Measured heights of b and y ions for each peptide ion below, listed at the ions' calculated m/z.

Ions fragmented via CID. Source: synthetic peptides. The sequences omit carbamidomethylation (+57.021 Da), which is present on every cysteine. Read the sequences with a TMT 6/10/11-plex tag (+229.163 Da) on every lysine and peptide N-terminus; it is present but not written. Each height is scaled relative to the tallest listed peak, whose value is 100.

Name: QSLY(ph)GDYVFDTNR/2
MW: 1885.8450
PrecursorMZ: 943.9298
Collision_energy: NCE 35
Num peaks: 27
358.229 19 b1
376.190 25 y6^2
390.210 46 y3
445.261 11 b2
457.722 3 y7^2
505.237 6 y4
515.235 3 y8^2
558.345 9 b3
652.305 19 y5
665.261 1 y10^2
721.803 3 y11^2
751.373 10 y6
765.319 4 y12^2
801.375 11 b4
858.396 9 b5
914.437 100 y7
973.423 67 b6
1029.464 2 y8
1086.485 11 y9
1136.486 14 b7
1235.555 24 b8
1329.515 7 y10
1382.623 11 b9
1442.599 7 y11
1497.650 33 b10
1529.631 10 y12
1712.741 5 b12

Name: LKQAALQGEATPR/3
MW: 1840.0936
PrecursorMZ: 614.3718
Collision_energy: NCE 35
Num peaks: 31
272.172 7 y2
315.664 4 y6^2
343.254 6 b1
350.760 13 b2^2
373.219 2 y3
414.789 35 b3^2
436.235 26 y8^2
444.257 35 y4
450.308 60 b4^2
471.754 19 y9^2
485.826 92 b5^2
542.368 40 b6^2
573.299 5 y5
606.397 18 b7^2
630.321 31 y6
634.908 21 b8^2
699.429 100 b9^2
700.512 18 b2
734.948 37 b10^2
749.931 15 y12^2
758.379 24 y7
785.472 35 b11^2
828.571 4 b3
833.998 18 b12^2
871.463 20 y8
899.608 4 b4
942.500 17 y9
970.645 6 b5
1013.537 7 y10
1083.729 5 b6
1141.596 4 y11

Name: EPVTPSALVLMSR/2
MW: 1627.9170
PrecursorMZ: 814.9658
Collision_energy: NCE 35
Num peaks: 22
359.213 46 b1
359.718 5 y6^2
456.266 7 b2
487.279 1 y9^2
506.276 3 y4
555.334 9 b3
605.344 2 y5
635.863 7 y12^2
656.382 18 b4
718.428 2 y6
789.465 2 y7
876.497 3 y8
911.504 6 b7
973.550 33 y9
1024.588 6 b8
1074.598 11 y10
1123.656 7 b9
1173.666 3 y11
1236.740 4 b10
1270.719 100 y12
1367.781 1 b11
1454.813 3 b12

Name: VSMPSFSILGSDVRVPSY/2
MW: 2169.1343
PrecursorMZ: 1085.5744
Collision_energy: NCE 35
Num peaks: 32
329.239 5 b1
366.166 3 y3
416.271 13 b2
465.234 1 y4
547.311 18 b3
621.336 5 y5
644.364 1 b4
720.404 100 y6
731.396 4 b5
835.431 2 y7
853.461 19 b14^2
878.464 7 b6
902.995 18 b15^2
922.463 2 y8
951.521 2 b16^2
965.496 12 b7
979.484 12 y9
995.037 5 b17^2
1092.568 6 y10
1191.665 13 b9
1205.652 4 y11
1248.686 4 b10
1292.684 8 y12
1335.718 3 b11
1439.753 4 y13
1450.745 72 b12
1526.785 3 y14
1549.813 3 b13
1623.838 40 y15
1754.878 5 y16
1804.983 1 b15
1841.910 15 y17

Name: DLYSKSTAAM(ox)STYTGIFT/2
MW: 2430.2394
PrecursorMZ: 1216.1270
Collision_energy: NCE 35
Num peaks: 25
345.197 2 b1
458.281 2 b2
621.345 4 b3
698.398 8 b9^2
708.377 2 b4
771.916 7 b10^2
815.432 3 b11^2
865.955 11 b12^2
905.958 5 y15^2
947.487 12 b13^2
998.011 16 b14^2
1026.522 40 b15^2
1065.635 7 b5
1083.064 100 b16^2
1107.503 1 y10
1152.667 7 b6
1156.598 55 b17^2
1253.714 4 b7
1324.751 12 b8
1395.788 11 b9
1542.824 5 b10
1629.856 2 b11
1730.904 2 b12
1810.909 1 y15
1893.967 2 b13

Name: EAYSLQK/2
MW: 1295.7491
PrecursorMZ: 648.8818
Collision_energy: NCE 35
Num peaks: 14
352.729 1 y4^2
359.213 67 b1
376.276 87 y1
430.250 67 b2
434.260 8 y5^2
504.334 66 y2
593.313 70 b3
617.418 83 y3
680.345 58 b4
704.450 92 y4
793.429 36 b5
867.514 72 y5
921.488 65 b6
938.551 100 y6

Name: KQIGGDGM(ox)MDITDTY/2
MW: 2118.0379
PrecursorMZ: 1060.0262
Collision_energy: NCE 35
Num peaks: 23
557.835 10 b7^2
587.428 25 b1
612.288 2 y5
631.352 8 b8^2
696.873 10 b9^2
715.487 52 b2
754.386 85 b10^2
810.928 43 b11^2
828.571 38 b3
858.355 2 y7
861.452 27 b12^2
885.592 18 b4
918.965 100 b13^2
942.614 12 b5
969.489 45 b14^2
1005.390 8 y8
1114.662 5 b7
1261.698 8 b8
1291.482 5 y12
1392.738 5 b9
1404.566 2 y13
1507.765 5 b10
1620.849 5 b11

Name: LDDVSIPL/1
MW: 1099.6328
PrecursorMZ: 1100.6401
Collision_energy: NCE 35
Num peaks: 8
343.254 3 b1
458.281 23 b2
573.308 92 b3
672.377 50 b4
758.393 2 y7
759.409 100 b5
872.493 15 b6
969.545 61 b7

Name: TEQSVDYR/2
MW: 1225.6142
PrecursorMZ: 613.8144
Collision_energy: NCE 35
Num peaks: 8
338.182 77 y2
460.260 3 b2
588.319 2 b3
675.351 1 b4
767.368 1 y6
774.419 2 b5
889.446 100 b6
1052.510 2 b7

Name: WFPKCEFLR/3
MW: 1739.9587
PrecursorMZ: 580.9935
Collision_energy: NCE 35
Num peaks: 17
175.119 9 y1
288.203 2 y2
416.250 18 b1
435.271 20 y3
509.318 24 b4^2
541.305 5 y6^2
563.318 33 b2
564.314 12 y4
589.333 6 b5^2
589.831 36 y7^2
653.855 100 b6^2
663.366 55 y8^2
724.345 4 y5
727.389 86 b7^2
783.931 72 b8^2
1178.655 4 y7
1325.724 1 y8